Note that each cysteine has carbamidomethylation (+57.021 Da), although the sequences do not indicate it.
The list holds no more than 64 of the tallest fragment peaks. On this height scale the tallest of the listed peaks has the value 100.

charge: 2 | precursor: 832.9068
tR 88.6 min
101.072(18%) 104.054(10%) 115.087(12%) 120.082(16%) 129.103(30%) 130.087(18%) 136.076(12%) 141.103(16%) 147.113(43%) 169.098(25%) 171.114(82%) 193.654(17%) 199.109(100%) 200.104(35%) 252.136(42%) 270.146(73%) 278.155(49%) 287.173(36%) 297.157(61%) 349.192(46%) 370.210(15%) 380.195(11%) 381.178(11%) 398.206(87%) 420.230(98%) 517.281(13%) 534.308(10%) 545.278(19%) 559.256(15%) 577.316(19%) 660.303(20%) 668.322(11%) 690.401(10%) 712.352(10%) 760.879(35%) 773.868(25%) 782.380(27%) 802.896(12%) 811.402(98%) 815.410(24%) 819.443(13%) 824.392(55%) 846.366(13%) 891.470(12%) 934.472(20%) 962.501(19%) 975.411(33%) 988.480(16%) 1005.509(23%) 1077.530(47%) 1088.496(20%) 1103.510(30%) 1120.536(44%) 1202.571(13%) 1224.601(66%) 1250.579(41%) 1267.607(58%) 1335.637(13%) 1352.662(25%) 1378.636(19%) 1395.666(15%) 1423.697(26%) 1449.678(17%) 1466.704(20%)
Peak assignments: 147.113 y1, 278.155 y2, 349.192 y3, 420.230 y4, 577.316 y5, 690.401 y6, 819.443 y7, 934.472 y8, 1005.509 y9, 1120.536 y10, 1267.607 y11, 1395.666 y12, 1466.704 y13, 782.380 y14^2, 199.109 b2, 270.146 b3, 398.206 b4, 545.278 b5, 660.303 b6, 846.366 b8, 975.411 b9, 1088.496 b10, 129.103 y1-18, 130.087 y1-17, 988.480 y9-17, 1103.510 y10-17, 1250.579 y11-17, 1378.636 y12-17, 1449.678 y13-17, 773.868 y14-17^2, 252.136 b3-18, 380.195 b4-18, 381.178 b4-17, 171.114 a2, 370.210 a4, 517.281 a5, 824.392 parent-17^2, 141.103 internal-PA-28, 169.098 internal-PA, 200.104 internal-AQ, 297.157 internal-PAQ, 559.256 internal-PAQFD, 101.072 immonium Q, 104.054 immonium M, 120.082 immonium F
Peptide candidates: {"TPAQFDADELR[Deamidated]AAMK": "confident, 99%"}
Calculated mass: 1663.7876 Da
Error: +6.9 ppm
Backbone bonds with an ion: 14 of 14
Protein match: Annexin A1 (ANXA1, P04083)
Location: 114-128
Precursor neutral mass: 1663.799 Da

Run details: Taxonomy: Homo sapiens. Experimental condition: material: saliva; clinical group: healthy. Proteins were proteolysed with trypsin. Ions fragmented via HCD.